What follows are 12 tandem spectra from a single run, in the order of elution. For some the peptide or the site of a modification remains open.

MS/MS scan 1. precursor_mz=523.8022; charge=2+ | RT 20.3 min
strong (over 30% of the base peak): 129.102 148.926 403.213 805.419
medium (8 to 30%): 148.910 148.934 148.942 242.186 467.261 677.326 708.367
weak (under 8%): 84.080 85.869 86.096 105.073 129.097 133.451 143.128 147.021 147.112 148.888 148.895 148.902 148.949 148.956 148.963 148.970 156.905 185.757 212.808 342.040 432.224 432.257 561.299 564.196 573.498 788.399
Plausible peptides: {"LKPFEERK": "98%"}
Modifications: none | Elemental formula: C48H79N13O13 | Intensity explained: 64% | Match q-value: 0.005
Marked peaks: y1-H2O = 129.102 | y6 = 805.419 | y6²⁺ = 403.213 | b2 = 242.186 | y7²⁺ = 467.261 | y5 = 708.367 | y3 = 432.257 | immonium L/I = 86.096 | y4 = 561.299 | immonium K-NH3 = 84.080 | y1 = 147.112 | y6-NH3 = 788.399

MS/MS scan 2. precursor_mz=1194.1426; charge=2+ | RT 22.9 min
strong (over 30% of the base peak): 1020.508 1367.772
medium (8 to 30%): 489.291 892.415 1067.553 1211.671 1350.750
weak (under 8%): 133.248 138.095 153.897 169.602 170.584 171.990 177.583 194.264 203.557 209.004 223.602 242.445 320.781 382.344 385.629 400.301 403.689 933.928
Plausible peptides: not identified

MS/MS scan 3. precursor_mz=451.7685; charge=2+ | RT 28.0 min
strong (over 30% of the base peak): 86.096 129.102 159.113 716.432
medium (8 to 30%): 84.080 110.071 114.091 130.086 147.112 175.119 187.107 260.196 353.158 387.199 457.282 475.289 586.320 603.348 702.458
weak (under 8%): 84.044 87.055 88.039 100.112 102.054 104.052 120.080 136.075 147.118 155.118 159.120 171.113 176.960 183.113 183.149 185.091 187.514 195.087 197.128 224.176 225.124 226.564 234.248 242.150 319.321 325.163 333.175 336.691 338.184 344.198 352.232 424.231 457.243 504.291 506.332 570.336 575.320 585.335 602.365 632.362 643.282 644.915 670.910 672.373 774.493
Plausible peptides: {"SVLQNTLK": "85%"}
Modifications: none | Elemental formula: C39H71N11O13 | Intensity explained: 63% | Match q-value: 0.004
Marked peaks: a2 = 159.113 | y6 = 716.432 | y1-H2O = 129.102 | immonium L/I = 86.096 | b2 = 187.107 | immonium K-NH3 = 84.080 | y1 = 147.112 | y5 = 603.348 | y4 = 475.289 | y1-NH3 = 130.086 | y4-H2O = 457.282 | y2 = 260.196 | y5-NH3 = 586.320 | int. LQ = 242.150 | int. LQNT = 457.243 | immonium Q-NH3 = 84.044 | y5-H2O = 585.335 | immonium N = 87.055

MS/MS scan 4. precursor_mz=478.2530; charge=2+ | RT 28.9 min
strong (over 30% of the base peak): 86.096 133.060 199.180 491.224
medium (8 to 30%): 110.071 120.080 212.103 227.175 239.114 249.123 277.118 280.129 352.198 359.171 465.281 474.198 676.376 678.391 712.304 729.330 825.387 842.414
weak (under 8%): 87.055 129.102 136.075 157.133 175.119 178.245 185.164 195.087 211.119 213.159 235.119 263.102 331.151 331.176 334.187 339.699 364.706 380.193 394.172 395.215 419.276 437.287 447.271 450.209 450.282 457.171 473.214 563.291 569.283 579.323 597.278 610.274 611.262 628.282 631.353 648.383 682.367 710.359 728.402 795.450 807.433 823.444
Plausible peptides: no reliable match

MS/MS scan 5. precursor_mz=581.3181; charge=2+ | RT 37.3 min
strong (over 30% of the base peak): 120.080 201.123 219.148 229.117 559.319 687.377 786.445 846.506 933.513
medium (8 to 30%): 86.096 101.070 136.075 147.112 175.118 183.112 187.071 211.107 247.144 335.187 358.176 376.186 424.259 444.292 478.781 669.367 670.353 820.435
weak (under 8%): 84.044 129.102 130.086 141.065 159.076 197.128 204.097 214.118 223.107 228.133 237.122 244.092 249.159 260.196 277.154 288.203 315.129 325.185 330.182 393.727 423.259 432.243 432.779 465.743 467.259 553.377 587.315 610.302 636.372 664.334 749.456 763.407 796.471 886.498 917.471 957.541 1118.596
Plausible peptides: unknown
Seems to contain ions of: ADQPLNVYLK (2+, m/z 580.82): y1 = 147.112 | b2 = 187.071 | y2 = 260.196 | b3 = 315.129 | y3 = 423.259 | y5 = 636.372 | y6 = 749.456 | y7 = 846.506

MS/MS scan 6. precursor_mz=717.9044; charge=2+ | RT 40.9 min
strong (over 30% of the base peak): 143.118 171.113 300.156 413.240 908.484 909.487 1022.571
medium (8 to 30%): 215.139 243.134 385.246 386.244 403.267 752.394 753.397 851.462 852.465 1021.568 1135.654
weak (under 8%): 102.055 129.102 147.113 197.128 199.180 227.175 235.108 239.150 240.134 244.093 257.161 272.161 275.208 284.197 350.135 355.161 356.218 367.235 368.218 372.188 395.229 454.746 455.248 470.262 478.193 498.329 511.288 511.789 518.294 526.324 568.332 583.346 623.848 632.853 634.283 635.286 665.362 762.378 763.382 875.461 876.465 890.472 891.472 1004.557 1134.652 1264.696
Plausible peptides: no peptide assigned
Seems to contain ions of: GLEIIGVSFDQKK (2+, m/z 717.40): y1 = 147.113 | b2 = 171.113 | y2 = 275.208 | b3 = 300.156 | y3 = 403.267 | b4 = 413.240 | y4 = 518.294 | b5 = 526.324 | b6 = 583.346 | y5 = 665.362 | y6 = 752.394 | y7 = 851.462 | y8 = 908.484 | y9 = 1021.568 | y10 = 1134.652

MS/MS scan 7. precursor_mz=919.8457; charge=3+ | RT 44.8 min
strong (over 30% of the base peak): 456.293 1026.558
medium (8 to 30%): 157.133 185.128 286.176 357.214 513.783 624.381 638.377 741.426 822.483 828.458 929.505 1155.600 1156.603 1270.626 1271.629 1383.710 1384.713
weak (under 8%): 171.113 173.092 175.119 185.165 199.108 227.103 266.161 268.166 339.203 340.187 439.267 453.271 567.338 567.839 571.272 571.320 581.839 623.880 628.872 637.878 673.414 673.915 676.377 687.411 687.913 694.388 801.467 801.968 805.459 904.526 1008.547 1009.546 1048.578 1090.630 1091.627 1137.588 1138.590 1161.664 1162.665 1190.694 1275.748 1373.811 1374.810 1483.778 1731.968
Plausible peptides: {"IHKSDILVIGGGIAGM[Oxidation]SYALRIANSGK": "60%"}
Marked peaks: y13 M+1 = 1384.713 | y13 = 1383.710 | b14²⁺ = 687.913 | y6-H2O = 571.320 | b14 = 1374.810 | b6 = 694.388 | b11²⁺ M+1 = 567.839 | b12 = 1190.694 | b11²⁺ = 567.338 | b6-H2O = 676.377

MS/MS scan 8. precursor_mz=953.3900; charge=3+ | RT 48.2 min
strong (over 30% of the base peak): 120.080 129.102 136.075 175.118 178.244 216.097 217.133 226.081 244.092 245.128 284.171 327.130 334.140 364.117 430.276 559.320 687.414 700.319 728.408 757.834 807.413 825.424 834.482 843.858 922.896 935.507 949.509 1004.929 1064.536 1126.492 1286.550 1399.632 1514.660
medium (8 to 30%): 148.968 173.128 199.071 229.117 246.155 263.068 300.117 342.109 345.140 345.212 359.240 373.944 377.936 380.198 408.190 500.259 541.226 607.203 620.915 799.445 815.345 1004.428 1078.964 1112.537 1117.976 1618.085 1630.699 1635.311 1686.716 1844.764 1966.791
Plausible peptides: none found

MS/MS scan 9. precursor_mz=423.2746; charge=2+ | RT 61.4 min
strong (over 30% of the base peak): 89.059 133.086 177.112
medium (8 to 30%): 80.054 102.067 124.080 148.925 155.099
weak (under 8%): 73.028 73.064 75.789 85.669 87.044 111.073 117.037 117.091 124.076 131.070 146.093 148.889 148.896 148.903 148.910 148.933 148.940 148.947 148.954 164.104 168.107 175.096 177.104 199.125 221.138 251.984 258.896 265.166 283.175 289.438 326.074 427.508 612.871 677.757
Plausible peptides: unassigned

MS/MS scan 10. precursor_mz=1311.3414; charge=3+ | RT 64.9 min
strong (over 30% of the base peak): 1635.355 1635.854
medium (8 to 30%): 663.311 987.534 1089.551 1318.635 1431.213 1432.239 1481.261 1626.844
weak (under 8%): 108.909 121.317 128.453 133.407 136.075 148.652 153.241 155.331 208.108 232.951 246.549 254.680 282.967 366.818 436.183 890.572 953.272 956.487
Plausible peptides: {"GSYQNIPLVVLINEGSASASEIFAGAIQDNDRGTIVGR": "60%"}
Marked peaks: y32²⁺ M+1 = 1635.854 | y32²⁺ = 1635.355 | y32-NH3²⁺ = 1626.844 | y9 = 987.534 | b6 = 663.311 | y28²⁺ = 1431.213 | immonium Y = 136.075 | b4 = 436.183

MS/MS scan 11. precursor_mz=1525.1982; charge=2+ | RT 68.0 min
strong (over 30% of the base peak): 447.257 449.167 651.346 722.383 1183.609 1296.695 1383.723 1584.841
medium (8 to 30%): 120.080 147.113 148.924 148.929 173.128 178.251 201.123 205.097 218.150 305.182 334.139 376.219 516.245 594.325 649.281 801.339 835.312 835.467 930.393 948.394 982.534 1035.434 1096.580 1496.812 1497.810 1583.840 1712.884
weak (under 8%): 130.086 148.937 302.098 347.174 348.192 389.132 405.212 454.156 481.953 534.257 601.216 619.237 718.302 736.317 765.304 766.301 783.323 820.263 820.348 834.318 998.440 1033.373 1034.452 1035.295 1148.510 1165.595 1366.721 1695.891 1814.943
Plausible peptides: no reliable match

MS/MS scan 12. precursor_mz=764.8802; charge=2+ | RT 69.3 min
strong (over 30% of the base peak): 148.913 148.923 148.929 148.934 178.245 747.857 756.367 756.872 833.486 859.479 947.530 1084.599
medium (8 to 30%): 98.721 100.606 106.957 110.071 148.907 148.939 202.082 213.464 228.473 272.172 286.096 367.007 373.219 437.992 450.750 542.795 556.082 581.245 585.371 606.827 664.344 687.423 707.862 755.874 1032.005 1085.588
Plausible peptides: not identified

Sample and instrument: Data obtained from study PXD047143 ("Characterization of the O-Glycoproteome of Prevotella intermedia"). The origin of the sample is Prevotella intermedia ATCC 25611 = DSM 20706. Sample details: strain: ATCC 25611. Proteolysis: trypsin. Acquisition instrument: Orbitrap Fusion Lumos.